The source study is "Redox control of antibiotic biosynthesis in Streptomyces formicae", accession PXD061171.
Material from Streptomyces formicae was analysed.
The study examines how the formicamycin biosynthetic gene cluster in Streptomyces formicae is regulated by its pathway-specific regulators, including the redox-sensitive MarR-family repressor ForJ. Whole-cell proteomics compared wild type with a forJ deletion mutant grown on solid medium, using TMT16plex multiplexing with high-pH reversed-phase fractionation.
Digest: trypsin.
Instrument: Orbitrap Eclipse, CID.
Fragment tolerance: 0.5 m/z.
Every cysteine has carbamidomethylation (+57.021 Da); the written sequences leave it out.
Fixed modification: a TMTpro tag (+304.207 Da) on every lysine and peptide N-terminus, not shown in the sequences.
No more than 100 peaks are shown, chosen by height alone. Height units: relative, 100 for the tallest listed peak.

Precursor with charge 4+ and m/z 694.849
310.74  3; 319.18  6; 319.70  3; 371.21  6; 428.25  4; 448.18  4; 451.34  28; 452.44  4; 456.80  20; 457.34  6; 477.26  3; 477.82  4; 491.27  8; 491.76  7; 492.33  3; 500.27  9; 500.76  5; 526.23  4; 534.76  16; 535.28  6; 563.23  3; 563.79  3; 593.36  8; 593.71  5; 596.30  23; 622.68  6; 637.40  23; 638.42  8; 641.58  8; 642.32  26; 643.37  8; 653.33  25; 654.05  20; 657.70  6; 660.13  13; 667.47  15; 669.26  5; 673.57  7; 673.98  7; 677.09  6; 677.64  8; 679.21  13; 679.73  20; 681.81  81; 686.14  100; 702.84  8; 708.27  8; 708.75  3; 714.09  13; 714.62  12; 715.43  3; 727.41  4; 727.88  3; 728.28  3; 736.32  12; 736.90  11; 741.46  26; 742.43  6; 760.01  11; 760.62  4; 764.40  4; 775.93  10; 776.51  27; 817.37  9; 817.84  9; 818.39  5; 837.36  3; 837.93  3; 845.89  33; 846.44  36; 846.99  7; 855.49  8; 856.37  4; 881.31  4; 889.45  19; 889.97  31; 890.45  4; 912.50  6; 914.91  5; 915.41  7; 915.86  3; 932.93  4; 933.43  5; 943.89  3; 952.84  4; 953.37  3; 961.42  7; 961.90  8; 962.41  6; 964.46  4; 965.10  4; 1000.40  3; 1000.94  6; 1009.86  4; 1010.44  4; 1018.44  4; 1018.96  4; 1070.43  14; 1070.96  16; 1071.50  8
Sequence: SSYVNGSSGDNVNSTTHGAWK [near certain]
Monoisotopic mass: 2775.3709 Da
Bonds covered: 13 of 20
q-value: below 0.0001
Taxon: Streptomyces formicae
Observed mass: 2775.367 Da
Peak annotations:
ion	m/z
y13²⁺	845.89
y1	451.34
b3	642.32
b4	741.46
y9²⁺	653.33
y2	637.40
y8²⁺	596.30
y17³⁺	679.73
y14²⁺	889.45
b19²⁺	1070.96
b12²⁺	736.32
y11²⁺	760.01
y12²⁺	817.84
y16³⁺	641.58
y10²⁺	702.84
y16²⁺	961.90
y2 iso1	638.42
b3 iso1	643.37
b5	855.49
b4 iso1	742.43
b6	912.50
y1 iso1	452.44
b5 iso1	856.37